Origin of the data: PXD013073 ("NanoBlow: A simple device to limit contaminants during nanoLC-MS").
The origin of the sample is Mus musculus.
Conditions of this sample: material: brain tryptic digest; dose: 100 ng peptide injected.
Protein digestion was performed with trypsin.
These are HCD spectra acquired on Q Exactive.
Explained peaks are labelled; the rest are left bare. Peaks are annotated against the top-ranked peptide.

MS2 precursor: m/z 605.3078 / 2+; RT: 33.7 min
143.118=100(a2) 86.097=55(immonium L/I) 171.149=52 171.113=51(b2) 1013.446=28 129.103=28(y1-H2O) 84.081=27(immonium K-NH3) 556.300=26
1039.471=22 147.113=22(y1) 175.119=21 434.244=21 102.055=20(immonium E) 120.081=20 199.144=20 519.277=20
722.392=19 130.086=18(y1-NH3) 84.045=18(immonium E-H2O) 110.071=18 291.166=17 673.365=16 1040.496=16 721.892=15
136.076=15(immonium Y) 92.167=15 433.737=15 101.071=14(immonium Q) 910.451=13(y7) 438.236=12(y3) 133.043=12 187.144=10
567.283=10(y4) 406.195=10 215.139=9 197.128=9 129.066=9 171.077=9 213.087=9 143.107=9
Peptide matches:
#1 AVETELEYQK (0.99)
Formula: C53H84N12O20; Mass error: +7.1 ppm; Intensity explained: 47%; Bond coverage: 5 of 9; Order not fixed by the main ion series: A1-V2, T4-L6, Y8-Q9